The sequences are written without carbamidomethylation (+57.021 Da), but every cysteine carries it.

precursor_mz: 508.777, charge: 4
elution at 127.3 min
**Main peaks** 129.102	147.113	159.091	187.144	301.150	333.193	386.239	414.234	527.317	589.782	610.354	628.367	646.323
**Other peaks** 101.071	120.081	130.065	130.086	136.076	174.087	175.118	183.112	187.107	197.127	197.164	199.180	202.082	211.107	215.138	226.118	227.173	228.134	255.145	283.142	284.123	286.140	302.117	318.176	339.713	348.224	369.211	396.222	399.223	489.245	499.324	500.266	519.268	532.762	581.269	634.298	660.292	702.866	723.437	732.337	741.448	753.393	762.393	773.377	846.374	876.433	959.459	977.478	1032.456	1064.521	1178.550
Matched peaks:
- 147.113: y1 +K
- 333.193: y2 +W
- 519.268: y3 +W
- 634.298: y4 +D
- 762.393: y5 +K
- 876.433: y6 +N
- 977.478: y7 +T
- 489.245: y7^2+
- 1064.521: y8 +S
- 532.762: y8^2+
- 1178.550: y9 +N
- 589.782: y9^2+
- 646.323: y10^2+ +L
- 702.866: y11^2+ +L
- 753.393: y12^2+ +T
- 301.150: b3 +KGD
- 414.234: b4 +I
- 527.317: b5 +L
- 628.367: b6 +T
- 741.448: b7 +L
- 129.102: y1-H2O
- 130.086: y1-NH3
- 581.269: y9-NH3^2+
- 283.142: b3-H2O
- 284.123: b3-NH3
- 396.222: b4-H2O
- 610.354: b6-H2O
- 723.437: b7-H2O
- 386.239: a4
- 499.324: a5
- 174.087: NS-CO internal
- 187.144: LT-CO internal
- 197.127: LT-H2O internal
- 199.180: IL-CO internal
- 202.082: NS internal
- 215.138: LT internal
- 227.173: IL internal
- 228.134: LN internal
- 286.140: GDI internal
- 399.223: GDIL internal
- 159.091: immonium W
Assignment: KGDILTLLNSTNKDWWK (99%)
Mods: none
Matched intensity: 82%
Species: Mus musculus
Precursor neutral mass: 2031.079 Da
Residues whose order the peaks leave open: K1-D3

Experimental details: Organism(s): Mus musculus. Conditions of this sample: genotype: wild type; material: kidney; extract: integral membrane fraction (carbonate-extracted); time: adult. Proteins were proteolysed with trypsin.